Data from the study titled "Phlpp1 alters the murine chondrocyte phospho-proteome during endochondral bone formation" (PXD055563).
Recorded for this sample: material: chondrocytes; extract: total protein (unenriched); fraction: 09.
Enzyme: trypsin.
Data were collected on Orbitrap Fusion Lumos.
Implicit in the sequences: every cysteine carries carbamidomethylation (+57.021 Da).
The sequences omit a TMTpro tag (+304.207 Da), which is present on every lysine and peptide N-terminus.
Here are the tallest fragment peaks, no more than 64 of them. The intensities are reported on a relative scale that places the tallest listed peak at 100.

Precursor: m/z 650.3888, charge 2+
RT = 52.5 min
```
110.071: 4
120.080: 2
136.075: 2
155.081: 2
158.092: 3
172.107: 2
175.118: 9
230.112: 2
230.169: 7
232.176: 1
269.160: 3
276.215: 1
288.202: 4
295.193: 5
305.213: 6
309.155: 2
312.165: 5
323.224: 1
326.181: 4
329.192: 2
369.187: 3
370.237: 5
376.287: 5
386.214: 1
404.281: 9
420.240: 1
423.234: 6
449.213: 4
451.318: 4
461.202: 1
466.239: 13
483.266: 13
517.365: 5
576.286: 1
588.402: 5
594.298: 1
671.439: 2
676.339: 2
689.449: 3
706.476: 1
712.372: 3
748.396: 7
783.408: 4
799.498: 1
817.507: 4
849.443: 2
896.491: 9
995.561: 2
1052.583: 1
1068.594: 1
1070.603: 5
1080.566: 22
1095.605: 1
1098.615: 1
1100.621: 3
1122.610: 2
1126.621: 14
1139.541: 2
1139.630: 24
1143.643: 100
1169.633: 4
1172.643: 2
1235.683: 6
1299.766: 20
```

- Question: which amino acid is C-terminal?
  Arginine [R].

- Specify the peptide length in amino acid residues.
  10 amino acid residues.

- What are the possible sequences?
  VLATQPGPGR
Certainty: almost certain
Next best: none

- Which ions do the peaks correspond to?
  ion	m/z
y1-NH3	158.09
y1	175.12
cleaved tag	305.21
internal PGPG	309.16
y3-NH3	312.17
y3	329.19
y4-NH3	369.19
a1	376.29
y4	386.21
b1	404.28
y5-NH3	466.24
y5	483.27
b2	517.37
b3	588.40
y6-NH3	594.30
b4-H2O	671.44
b4	689.45
y7	712.37
y8	783.41
b5-H2O	799.50
b5	817.51
y9	896.49
parent	1299.77

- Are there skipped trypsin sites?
  No site was missed.

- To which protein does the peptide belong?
  RRP12-like protein (Rrp12, Q6P5B0), residues 1128 to 1137.

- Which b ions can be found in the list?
  b1, b2, b3, b4 and b5.